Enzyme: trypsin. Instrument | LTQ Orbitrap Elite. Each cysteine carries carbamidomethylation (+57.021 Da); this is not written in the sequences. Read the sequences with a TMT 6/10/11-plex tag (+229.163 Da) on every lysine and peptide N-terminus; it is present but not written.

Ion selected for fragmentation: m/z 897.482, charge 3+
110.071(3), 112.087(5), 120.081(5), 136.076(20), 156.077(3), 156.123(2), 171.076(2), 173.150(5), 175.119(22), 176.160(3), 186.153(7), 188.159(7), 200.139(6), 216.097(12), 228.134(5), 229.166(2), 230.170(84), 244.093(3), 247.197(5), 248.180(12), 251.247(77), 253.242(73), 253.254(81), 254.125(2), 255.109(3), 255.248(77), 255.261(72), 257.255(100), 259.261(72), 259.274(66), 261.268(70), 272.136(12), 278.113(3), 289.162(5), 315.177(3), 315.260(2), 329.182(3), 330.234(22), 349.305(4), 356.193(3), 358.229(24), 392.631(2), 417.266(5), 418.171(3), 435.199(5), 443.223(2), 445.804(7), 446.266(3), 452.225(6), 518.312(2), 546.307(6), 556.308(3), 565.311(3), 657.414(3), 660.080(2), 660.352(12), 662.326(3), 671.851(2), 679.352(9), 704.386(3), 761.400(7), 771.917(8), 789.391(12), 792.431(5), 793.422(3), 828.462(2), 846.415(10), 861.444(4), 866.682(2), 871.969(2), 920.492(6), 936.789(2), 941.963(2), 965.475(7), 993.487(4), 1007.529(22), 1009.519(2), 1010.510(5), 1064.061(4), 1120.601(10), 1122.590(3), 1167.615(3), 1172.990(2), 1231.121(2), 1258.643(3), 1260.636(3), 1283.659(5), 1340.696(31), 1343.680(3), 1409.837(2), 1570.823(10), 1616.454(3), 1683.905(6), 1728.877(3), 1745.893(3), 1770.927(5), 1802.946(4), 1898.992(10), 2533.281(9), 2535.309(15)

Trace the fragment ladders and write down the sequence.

The neutral mass of the precursor (m/z 897.482, 3+) is 2689.424 Da.

The y series goes from the C-terminus, and its starting value is water plus a proton (19.018):
y1 175.119: +156.101 = R
y2 289.162: +114.043 = N
y3 452.225: +163.063 = Y
y4 565.311: +113.086 = L/I
y5 679.352: +114.041 = N
y6 792.431: +113.079 = L/I
y7 920.492: +128.061 = Q
y8 1007.529: +87.037 = S
y9 1120.601: +113.072 = L/I
y10 1283.659: +163.058 = Y
y11 1340.696: +57.037 = G
Mass difference, last y ion to MH+: 1349.74 = a gap, not read here

b ladder, starting at 1.007 for a proton, read from the N-terminus:
b1 358.229: +357.222 = Q with the terminal +229.16
b3 546.307: +188.078 = a mass that would fit G + M, or S + T
b4 660.352: +114.045 = N
b5 789.391: +129.039 = E
b6 846.415: +57.024 = G
b7 993.487: +147.072 = F
b? 1570.823: +577.336 = a gap, not read here
b? 1683.905: +113.082 = L/I
b? 1770.927: +87.022 = S
b? 1898.992: +128.065 = Q

Between the cleavages of b 993.487 and y 1340.696, by the precursor mass: 357.26 = K(+229.16)

The steps fix Q{188.078}NEGFKGYLSQLNLYNR, where a mass stands for residues that they leave open. Each L may be isoleucine.

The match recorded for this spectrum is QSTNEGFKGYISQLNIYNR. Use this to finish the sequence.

- ST: calculated 188.080, observed 188.078
Its calculated mass is 2689.423 Da, and the precursor gives 2689.424.

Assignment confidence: 99%
Matched peaks: 175.119 = y1; 289.162 = y2; 452.225 = y3; 565.311 = y4; 679.352 = y5; 792.431 = y6; 920.492 = y7; 1007.529 = y8; 1120.601 = y9; 1283.659 = y10; 1340.696 = y11; 358.229 = b1; 546.307 = b3; 660.352 = b4; 789.391 = b5; 846.415 = b6; 993.487 = b7; 704.386 = b9²⁺; 1570.823 = b10; 1683.905 = b11; 1770.927 = b12; 1898.992 = b13; 1258.643 = b18²⁺; 272.136 = y2-NH3; 435.199 = y3-NH3; 662.326 = y5-NH3; 1064.061 = y16-H2O²⁺; 330.234 = a1; 417.266 = a2; 518.312 = a3; 761.400 = a5; 329.182 = int ISQ; 356.193 = int QLN; 443.223 = int SQLN; 112.087 = imm R-NH3; 120.081 = imm F; 136.076 = imm Y; 230.170 = cleaved tag